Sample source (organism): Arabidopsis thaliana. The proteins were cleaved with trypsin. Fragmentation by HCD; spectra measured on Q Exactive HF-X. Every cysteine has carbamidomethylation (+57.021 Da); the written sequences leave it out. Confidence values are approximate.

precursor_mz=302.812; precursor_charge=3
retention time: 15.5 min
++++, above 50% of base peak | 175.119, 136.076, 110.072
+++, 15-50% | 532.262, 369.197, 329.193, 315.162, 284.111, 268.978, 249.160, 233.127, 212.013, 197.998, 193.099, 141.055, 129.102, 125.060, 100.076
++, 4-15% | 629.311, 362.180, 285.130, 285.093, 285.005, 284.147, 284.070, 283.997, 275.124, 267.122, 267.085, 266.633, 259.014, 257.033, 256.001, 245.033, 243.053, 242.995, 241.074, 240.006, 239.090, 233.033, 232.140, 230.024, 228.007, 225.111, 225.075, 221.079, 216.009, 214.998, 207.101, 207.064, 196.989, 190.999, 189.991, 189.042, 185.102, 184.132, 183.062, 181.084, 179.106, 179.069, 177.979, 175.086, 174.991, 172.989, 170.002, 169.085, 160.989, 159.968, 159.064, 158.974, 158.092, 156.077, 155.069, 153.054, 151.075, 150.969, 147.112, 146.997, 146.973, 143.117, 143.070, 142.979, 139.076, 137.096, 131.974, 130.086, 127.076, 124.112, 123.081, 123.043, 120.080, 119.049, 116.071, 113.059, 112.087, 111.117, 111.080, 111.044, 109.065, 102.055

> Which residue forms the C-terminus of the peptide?
R = arginine.

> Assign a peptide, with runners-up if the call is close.
- GGYPYHGR (confidence 0.98)

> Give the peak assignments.
136.076 → immonium Y
110.072 → immonium H
175.119 → y1
532.262 → y4
369.197 → y3
315.162 → y5++
232.140 → y2
112.087 → immonium R-NH3
158.092 → y1-NH3
629.311 → y5
266.633 → y4++
185.102 → y3++